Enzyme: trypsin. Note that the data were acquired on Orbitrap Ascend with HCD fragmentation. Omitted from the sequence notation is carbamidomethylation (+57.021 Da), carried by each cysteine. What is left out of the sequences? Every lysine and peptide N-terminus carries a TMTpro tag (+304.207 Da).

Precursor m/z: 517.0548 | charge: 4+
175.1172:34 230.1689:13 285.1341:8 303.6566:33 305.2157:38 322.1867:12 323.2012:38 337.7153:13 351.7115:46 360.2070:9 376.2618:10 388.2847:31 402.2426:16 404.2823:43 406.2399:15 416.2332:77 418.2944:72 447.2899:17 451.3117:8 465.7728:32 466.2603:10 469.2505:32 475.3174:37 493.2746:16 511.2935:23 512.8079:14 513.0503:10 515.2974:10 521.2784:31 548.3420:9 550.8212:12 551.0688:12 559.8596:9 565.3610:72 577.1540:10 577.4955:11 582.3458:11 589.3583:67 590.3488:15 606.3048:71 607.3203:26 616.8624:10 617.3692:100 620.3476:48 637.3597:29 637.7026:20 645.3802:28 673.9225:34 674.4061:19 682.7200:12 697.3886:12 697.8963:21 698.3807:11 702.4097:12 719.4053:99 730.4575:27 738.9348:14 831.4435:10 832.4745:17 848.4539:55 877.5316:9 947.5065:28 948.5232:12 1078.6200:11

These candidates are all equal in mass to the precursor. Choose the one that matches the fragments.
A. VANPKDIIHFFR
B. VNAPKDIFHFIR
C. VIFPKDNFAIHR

A.

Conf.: secure, 99%
Labelled peaks:
* 175.1172 = y1+
* 322.1867 = y2+
* 469.2505 = y3+
* 606.3048 = y4+
* 303.6566 = y4++
* 719.4053 = y5+
* 360.2070 = y5++
* 832.4745 = y6+
* 947.5065 = y7+
* 738.9348 = y9++
* 404.2823 = b1+
* 475.3174 = b2+
* 589.3583 = b3+
* 559.8596 = b5++
* 617.3692 = b6++
* 673.9225 = b7++
* 730.4575 = b8++
* 512.8079 = parent-NH3++++